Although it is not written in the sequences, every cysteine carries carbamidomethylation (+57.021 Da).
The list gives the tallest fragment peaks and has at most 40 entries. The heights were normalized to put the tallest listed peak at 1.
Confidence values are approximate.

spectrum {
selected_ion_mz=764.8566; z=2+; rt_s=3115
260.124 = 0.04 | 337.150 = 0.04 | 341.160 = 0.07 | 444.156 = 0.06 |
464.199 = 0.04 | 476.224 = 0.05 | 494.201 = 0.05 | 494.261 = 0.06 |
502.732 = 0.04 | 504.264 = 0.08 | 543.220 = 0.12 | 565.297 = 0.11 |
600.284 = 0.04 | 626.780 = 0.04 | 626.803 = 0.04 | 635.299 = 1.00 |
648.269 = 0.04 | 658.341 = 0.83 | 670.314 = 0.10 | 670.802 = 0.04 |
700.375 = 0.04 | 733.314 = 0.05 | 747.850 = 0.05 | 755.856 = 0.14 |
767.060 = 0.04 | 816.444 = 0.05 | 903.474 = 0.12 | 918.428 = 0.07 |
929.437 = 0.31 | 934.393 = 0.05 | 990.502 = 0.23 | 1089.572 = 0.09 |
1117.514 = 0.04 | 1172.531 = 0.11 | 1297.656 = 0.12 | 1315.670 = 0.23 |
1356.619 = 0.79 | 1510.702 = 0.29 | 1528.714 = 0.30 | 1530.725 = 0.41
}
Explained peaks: 494.261 (y4); 565.297 (y5 +A); 929.437 (y8 +YNS); 1172.531 (y10 +GW); 635.299 (y11++ +P); 1356.619 (y12 +S); 260.124 (b3 +TAS); 600.284 (b6 +PGW); 626.780 (y11-NH3++); 755.856 (parent-H2O++); 1528.714 (parent); 341.160 (internal PGW)
Best hit: TASPGWYNSAAFEK (0.90)
Formula: C70H97N17O22
Share of listed intensity explained: 47%
Bond coverage: 6 of 13
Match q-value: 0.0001
Neutral mass: 1527.699 Da
Residues the ladder does not order: T1-A2, G5-W6, Y7-S9, A11-K14

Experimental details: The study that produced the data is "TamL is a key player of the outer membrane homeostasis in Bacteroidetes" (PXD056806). Taxonomy: Flavobacterium johnsoniae. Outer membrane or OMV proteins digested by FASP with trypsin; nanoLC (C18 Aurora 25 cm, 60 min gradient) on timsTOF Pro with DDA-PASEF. The sample: medium: CYE medium. Proteins were cut into peptides with trypsin. The data come from timsTOF Pro.